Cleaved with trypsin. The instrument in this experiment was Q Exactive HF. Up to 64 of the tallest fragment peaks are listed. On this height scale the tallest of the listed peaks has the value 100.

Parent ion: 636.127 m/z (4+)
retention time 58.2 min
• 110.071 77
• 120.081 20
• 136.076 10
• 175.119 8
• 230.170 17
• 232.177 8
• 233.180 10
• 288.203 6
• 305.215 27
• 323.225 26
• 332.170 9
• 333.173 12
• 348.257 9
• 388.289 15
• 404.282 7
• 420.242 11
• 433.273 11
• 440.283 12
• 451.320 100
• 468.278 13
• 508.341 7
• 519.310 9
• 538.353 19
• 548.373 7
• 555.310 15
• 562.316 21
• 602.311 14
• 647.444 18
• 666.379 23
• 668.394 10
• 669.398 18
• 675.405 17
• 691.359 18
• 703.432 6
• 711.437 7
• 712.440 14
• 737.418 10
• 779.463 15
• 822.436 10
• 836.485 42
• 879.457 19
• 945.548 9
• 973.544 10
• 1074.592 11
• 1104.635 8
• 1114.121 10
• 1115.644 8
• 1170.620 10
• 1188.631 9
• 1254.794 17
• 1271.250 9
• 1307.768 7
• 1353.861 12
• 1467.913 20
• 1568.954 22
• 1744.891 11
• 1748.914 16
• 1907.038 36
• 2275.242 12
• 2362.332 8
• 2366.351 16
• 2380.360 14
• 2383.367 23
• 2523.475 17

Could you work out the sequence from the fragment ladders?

The neutral mass of the precursor (m/z 636.127, 4+) is 2540.479 Da.

y series, C-terminal end first, starting from the mass of water plus a proton (19.018):
y1 451.320: +432.302 = K(+304.21)
y ion 1254.794: +803.474 = an unresolved gap
y ion 1353.861: +99.067 = V
y ion 1467.913: +114.052 = N
y ion 1568.954: +101.041 = T
From the last y ion to the whole peptide (MH+): 972.53 = an unresolved gap

The b-ion series, read from the N-terminus, with a start of 1.007 (one proton):
b1 420.242: +419.235 = D with the terminal +304.21
b2 519.310: +99.068 = V
b3 666.379: +147.069 = F
b4 779.463: +113.084 = L/I
b5 836.485: +57.022 = G
b6 973.544: +137.059 = H
b7 1074.592: +101.048 = T
b8 1188.631: +114.039 = N

Result: (tmtpro)-DVFLGHTNV(803.474 Da)K(tmtpro), incomplete where a mass is shown. L = Leu or Ile.

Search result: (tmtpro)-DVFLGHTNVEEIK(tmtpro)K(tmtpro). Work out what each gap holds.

803.474 Da is EEIK(tmtpro), whose residues add up to 803.471.
The peptide's calculated mass is 2540.478 Da.

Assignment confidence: 99%
Fragment ions: [(110.071, "imm H"), (120.081, "imm F"), (305.215, "tag ion"), (420.242, "b1"), (451.320, "y1"), (519.310, "b2"), (666.379, "b3"), (779.463, "b4"), (836.485, "b5"), (945.548, "a6"), (973.544, "b6"), (1074.592, "b7"), (1170.620, "b8-H2O"), (1188.631, "b8"), (1254.794, "y5"), (1271.250, "parent^2"), (1353.861, "y6"), (1467.913, "y7"), (1568.954, "y8")]